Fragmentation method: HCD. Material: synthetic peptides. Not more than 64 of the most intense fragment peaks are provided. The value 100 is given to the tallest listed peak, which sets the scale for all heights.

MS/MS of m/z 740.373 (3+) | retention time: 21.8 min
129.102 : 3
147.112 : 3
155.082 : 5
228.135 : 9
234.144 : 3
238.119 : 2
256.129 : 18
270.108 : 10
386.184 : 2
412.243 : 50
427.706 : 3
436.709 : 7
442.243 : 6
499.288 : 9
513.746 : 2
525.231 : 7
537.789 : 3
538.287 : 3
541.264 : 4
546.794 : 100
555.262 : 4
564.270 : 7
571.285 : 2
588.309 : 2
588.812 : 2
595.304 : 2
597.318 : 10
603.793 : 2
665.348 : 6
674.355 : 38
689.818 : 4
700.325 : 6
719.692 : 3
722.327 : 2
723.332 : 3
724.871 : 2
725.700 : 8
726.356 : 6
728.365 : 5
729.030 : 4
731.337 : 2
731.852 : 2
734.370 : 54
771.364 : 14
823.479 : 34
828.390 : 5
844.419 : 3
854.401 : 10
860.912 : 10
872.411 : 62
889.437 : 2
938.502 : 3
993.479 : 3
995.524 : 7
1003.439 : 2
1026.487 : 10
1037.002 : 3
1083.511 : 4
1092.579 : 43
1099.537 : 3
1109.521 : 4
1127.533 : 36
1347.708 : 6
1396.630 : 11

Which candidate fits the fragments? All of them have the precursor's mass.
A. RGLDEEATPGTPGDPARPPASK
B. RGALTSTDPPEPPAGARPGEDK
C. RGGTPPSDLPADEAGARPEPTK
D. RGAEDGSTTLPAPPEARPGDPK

Pick A, RGLDEEATPGTPGDPARPPASK. Matched ions (b and y): 29 for A, 3 for B, 2 for C and 2 for D.

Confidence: near certain
Assigned peaks: 147.112 -> y1, 234.144 -> y2, 499.288 -> y5, 823.479 -> y8, 412.243 -> y8++, 938.502 -> y9, 995.524 -> y10, 1092.579 -> y11, 546.794 -> y11++, 597.318 -> y12++, 1347.708 -> y14, 674.355 -> y14++, 724.871 -> y15++, 889.437 -> y18++, 442.243 -> b4, 571.285 -> b5, 700.325 -> b6, 771.364 -> b7, 386.184 -> b7++, 872.411 -> b8, 436.709 -> b8++, 1026.487 -> b10, 513.746 -> b10++, 1127.533 -> b11, 564.270 -> b11++, 1396.630 -> b14, 860.912 -> b17++, 993.479 -> b20++, 1037.002 -> b21++, 129.102 -> y1-H2O, 537.789 -> y11-H2O++, 588.309 -> y12-H2O++, 665.348 -> y14-H2O++, 854.401 -> b8-H2O, 427.706 -> b8-H2O++, 1109.521 -> b11-H2O, 555.262 -> b11-H2O++, 603.793 -> b12-H2O++, 689.818 -> b14-H2O++, 844.419 -> a8, 1099.537 -> a11, 734.370 -> precursor-H2O+++, 155.082 -> internal PG, 238.119 -> internal TPG-H2O, 256.129 -> internal TPG, 270.108 -> internal PGD, 525.231 -> internal PGTPGD, 538.287 -> y11-H2O++ M+1, 588.812 -> y12-H2O++ M+1